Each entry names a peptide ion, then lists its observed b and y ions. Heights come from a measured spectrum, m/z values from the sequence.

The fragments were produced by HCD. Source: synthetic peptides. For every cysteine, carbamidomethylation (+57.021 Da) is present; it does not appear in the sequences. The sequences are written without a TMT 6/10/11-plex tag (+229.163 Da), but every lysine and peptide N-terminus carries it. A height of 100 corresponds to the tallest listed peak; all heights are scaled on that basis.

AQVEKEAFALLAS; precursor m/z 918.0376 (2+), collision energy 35
177.087|1 "y2"
301.207|7 "b1"
429.266|6 "b2"
528.334|3 "b3"
572.342|14 "b6++"
607.861|26 "b7++"
657.377|4 "b4"
681.395|52 "b8++"
716.914|100 "b9++"
773.456|59 "b10++"
829.998|18 "b11++"
865.516|6 "b12++"
1143.677|1 "b6"
1214.714|1 "b7"

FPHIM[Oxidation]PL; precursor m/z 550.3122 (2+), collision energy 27
229.155|48 "y2"
362.721|18 "b4++"
376.190|14 "y3"
377.239|5 "b1"
436.239|100 "b5++"
474.291|1 "b2"
484.765|3 "b6++"
489.274|2 "y4"
611.350|19 "b3"
724.434|16 "b4"
871.470|19 "b5"

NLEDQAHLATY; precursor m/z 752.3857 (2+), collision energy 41
182.081|5 "y1"
283.129|4 "y2"
344.213|24 "b1"
457.297|28 "b2"
519.264|9 "b7++"
575.806|1 "b8++"
586.340|39 "b3"
701.367|100 "b4"
829.425|100 "b5"
900.462|89 "b6"
1037.521|2 "b7"
1221.642|2 "b9"

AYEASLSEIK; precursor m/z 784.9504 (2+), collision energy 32
301.207|41 "b1"
376.276|100 "y1"
464.271|20 "b2"
489.360|42 "y2"
593.313|45 "b3"
618.402|15 "y3"
664.350|26 "b4"
705.434|34 "y4"
751.382|24 "b5"
818.518|15 "y5"
864.466|21 "b6"
905.551|23 "y6"
951.498|16 "b7"
976.588|28 "y7"
1080.541|34 "b8"
1105.630|19 "y8"
1193.625|21 "b9"
1268.694|22 "y9"

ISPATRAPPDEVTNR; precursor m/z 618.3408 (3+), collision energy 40
175.119|66 "y1"
289.162|8 "y2"
343.254|36 "b1"
390.210|9 "y3"
415.704|9 "y7++"
428.266|42 "b6++"
430.286|52 "b2"
463.785|10 "b7++"
464.230|18 "y8++"
489.278|28 "y4"
527.339|2 "b3"
560.837|2 "b9++"
598.376|40 "b4"
618.321|100 "y5"
628.323|2 "y11++"
682.872|22 "b11++"
699.424|18 "b5"
712.368|5 "y13++"
732.406|3 "b12++"
733.348|12 "y6"
755.884|6 "y14++"
830.400|44 "y7"
839.952|8 "b14++"
927.453|53 "y8"
998.490|20 "y9"
1235.695|1 "b10"

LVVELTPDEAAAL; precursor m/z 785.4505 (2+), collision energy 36
132.102|4 "y1"
203.139|6 "y2"
343.254|8 "b1"
442.323|12 "b2"
541.391|13 "b3"
670.434|35 "b4"
783.518|44 "b5"
884.565|100 "b6"
1096.645|4 "b8"
1225.688|2 "b9"
1296.725|1 "b10"

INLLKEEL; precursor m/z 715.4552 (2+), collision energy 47
132.102|2 "y1"
343.254|53 "b1"
457.297|100 "b2"
487.310|5 "y6++"
520.865|5 "b5++"
570.381|49 "b3"
585.387|2 "b6++"
683.465|20 "b4"
747.445|15 "y4"
860.529|8 "y5"
973.613|3 "y6"
1087.656|4 "y7"